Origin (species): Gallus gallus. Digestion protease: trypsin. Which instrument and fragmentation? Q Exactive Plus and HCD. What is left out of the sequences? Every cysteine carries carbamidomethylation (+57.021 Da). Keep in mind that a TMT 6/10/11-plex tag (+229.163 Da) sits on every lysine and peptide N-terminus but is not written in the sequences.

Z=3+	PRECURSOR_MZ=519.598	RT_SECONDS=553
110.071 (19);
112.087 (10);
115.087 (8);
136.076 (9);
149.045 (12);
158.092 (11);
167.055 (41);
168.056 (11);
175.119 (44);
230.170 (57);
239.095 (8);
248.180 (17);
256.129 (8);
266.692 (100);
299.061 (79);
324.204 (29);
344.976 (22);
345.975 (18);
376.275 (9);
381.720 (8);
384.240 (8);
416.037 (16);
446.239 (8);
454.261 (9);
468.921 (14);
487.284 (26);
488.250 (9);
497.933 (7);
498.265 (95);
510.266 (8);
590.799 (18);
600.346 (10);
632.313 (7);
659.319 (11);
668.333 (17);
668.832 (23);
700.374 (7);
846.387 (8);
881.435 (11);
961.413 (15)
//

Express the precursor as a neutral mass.
1555.772 Da, from (m/z − 1.00728) × 3.

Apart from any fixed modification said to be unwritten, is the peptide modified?
Yes. Reportable: oxidation on M1.

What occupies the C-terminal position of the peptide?
That is arginine (R).

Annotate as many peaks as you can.
y(1)+ +R = 175.119, y(2)++ +K = 266.692, y(3)++ +D = 324.204, y(4)++ +D = 381.720, y(5)++ +E = 446.239, y(8)++ +GMT = 590.799, y(1)-NH3+ = 158.092, y(6)-NH3++ = 488.250, b(6)-CH4SO+ = 846.387, b(7)-CH4SO+ = 961.413, parent-CH4SO+++ = 498.265, imm. R-NH3 = 112.087, cleaved tag = 230.170

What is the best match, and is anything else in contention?
M[+15.9949]GMTEDDKR
Est. probability: 90%
Could also be: MGM[+15.9949]TEDDKR (confidence 5%)
The peaks do not settle the modification site.

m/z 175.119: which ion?
At m/z 175.119 the ion is y(1)+, which denotes the last residue (R), charge 1+.

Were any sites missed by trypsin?
Cleavage was missed after K8, for a total of 1.

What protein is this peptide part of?
Vav guanine nucleotide exchange factor 2 (VAV2, A0A8V1AAH7), residues 287 to 295.

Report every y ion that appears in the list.
y1, y2, y3, y4, y5 and y8.